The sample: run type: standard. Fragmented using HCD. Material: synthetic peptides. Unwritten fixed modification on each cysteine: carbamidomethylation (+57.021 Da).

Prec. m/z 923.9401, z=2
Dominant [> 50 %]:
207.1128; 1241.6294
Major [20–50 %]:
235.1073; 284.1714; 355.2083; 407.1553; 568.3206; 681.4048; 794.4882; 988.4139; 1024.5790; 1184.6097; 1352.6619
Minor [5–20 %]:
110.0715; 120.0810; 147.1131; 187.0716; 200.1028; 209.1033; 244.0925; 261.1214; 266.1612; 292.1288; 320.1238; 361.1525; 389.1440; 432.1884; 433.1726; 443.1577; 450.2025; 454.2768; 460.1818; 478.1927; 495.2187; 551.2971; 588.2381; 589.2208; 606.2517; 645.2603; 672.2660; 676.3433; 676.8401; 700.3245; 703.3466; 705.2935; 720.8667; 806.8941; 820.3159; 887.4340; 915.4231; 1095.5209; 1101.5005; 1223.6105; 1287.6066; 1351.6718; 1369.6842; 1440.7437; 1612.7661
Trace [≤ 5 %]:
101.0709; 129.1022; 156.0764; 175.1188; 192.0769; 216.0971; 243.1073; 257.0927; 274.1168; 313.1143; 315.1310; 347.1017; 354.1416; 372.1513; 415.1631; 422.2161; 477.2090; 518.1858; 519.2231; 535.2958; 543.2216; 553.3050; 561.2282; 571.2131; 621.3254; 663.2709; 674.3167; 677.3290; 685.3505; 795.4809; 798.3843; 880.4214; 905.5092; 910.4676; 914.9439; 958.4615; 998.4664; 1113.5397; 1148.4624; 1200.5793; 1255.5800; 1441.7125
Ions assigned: {"147.1131": "y1 +K", "284.1714": "y2 +H", "355.2083": "y3 +A", "454.2768": "y4 +V", "568.3206": "y5 +N", "681.4048": "y6 +L", "794.4882": "y7 +L", "1024.5790": "y9 +TE", "1184.6097": "y10 +C", "1241.6294": "y11 +G", "1369.6842": "y12 +Q", "685.3505": "y12^2+", "720.8667": "y13^2+ +A", "1612.7661": "y15 +GD", "806.8941": "y15^2+", "880.4214": "y16^2+ +F", "235.1073": "b2 +SF", "292.1288": "b3 +G", "407.1553": "b4 +D", "478.1927": "b5 +A", "606.2517": "b6 +Q", "663.2709": "b7 +G", "129.1022": "y1-H2O", "266.1612": "y2-H2O", "551.2971": "y5-NH3", "1223.6105": "y11-H2O", "1351.6718": "y12-H2O", "1352.6619": "y12-NH3", "676.3433": "y12-H2O^2+", "676.8401": "y12-NH3^2+", "798.3843": "y15-NH3^2+", "274.1168": "b3-H2O", "389.1440": "b4-H2O", "460.1818": "b5-H2O", "588.2381": "b6-H2O", "589.2208": "b6-NH3", "645.2603": "b7-H2O", "1148.4624": "b11-H2O", "207.1128": "a2", "914.9439": "precursor-H2O^2+", "915.4231": "precursor-NH3^2+", "187.0716": "internal DA", "200.1028": "internal AQ", "209.1033": "internal AH", "244.0925": "internal GDA", "315.1310": "internal DAQ", "320.1238": "internal FGD", "372.1513": "internal GDAQ", "422.2161": "internal NVAH", "101.0709": "imm(Q)", "110.0715": "imm(H)", "120.0810": "imm(F)"}
Rank 1: SFGDAQGCTELLNVAHK [confident, 99%]
Theoretical neutral mass: 1845.8679 Da; Mass error: -1.2 ppm; Measured neutral mass: 1845.866 Da
Likely co-fragmented peptide: LADCVSVLPADGESCPR/2 at m/z 923.43, with y1 175.1188, y6 705.2935, y9 988.4139, y10 1101.5005, y12 1287.6066